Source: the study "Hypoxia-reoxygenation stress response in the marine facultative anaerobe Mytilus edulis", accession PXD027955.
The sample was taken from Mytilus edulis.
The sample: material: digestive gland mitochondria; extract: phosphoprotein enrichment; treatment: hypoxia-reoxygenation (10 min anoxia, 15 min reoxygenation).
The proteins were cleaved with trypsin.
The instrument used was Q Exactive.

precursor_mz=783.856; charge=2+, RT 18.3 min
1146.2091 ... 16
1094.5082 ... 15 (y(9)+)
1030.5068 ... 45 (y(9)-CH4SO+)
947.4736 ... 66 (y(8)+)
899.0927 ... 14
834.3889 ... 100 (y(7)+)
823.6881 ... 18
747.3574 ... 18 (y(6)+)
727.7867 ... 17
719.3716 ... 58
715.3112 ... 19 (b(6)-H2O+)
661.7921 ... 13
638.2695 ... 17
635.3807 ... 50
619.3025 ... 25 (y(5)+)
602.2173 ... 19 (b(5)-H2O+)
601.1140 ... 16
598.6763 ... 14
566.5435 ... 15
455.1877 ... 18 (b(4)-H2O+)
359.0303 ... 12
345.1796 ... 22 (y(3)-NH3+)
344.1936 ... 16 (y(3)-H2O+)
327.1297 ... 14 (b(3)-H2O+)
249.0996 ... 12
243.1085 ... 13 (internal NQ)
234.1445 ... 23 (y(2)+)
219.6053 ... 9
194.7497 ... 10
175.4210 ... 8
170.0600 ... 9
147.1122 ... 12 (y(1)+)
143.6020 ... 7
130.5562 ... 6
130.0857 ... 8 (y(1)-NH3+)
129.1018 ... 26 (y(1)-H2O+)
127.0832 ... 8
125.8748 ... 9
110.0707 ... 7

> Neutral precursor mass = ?
It is 1565.697 Da, since (m/z − 1.00728) × 2 gives that value.

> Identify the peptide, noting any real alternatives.
ETNQM[Oxidation]LSQEQQSK
Probability correct: 0.99

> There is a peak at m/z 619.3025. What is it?
The peak at m/z 619.3025 is assigned to y(5)+, which represents the last 5 residues (EQQSK), charge 1+.

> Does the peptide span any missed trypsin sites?
Missed cleavages: none.